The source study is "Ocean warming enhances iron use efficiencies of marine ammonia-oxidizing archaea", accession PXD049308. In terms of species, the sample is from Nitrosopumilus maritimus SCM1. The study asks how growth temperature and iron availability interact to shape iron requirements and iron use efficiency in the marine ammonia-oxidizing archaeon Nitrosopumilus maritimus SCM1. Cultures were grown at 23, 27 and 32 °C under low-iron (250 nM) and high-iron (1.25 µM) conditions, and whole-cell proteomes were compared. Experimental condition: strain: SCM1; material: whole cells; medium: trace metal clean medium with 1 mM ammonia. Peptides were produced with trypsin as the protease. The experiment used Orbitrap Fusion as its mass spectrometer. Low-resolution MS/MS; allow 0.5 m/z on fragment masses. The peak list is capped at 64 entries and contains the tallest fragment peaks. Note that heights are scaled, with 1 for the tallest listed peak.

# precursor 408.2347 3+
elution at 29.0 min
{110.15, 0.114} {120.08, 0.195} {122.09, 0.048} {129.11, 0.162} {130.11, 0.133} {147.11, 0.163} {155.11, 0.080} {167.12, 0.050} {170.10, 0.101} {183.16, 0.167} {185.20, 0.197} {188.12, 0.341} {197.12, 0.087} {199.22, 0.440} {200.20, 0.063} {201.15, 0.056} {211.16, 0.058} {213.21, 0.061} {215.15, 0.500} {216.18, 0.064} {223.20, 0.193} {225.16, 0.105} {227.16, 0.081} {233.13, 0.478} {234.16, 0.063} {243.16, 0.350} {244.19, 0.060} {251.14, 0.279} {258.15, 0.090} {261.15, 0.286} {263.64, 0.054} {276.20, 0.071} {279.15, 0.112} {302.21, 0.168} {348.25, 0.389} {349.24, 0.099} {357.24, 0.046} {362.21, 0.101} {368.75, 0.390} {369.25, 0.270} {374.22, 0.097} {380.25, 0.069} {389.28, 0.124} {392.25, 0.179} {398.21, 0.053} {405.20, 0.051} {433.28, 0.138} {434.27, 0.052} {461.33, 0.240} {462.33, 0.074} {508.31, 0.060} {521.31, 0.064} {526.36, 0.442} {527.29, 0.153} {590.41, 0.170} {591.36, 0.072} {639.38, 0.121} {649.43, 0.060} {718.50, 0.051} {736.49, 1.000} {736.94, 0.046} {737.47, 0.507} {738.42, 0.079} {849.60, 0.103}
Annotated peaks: 147.11 y1 | 276.20 y2 | 389.28 y3 | 526.36 y4 | 639.38 y5 | 736.49 y6 | 368.75 y6^2 | 849.60 y7 | 261.15 b2 | 374.22 b3 | 129.11 y1-H2O | 258.15 y2-H2O | 508.31 y4-H2O | 718.50 y6-H2O | 243.16 b2-H2O | 233.13 a2 | 110.15 immonium H | 527.29 y4 M+1
Top candidate: MEIIPIHIEK
Match confidence: 0.99
Runners-up: none found
Monoisotopic mass: 1221.6791 Da | Mass error: +2.6 ppm | Share of listed intensity explained: 39% | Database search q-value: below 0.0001 | Protein: F420-dependent oxidoreductase, putative (Nmar_0667, A9A3D4) | Residues: 1-10 | Residues whose order the peaks leave open: M1-E2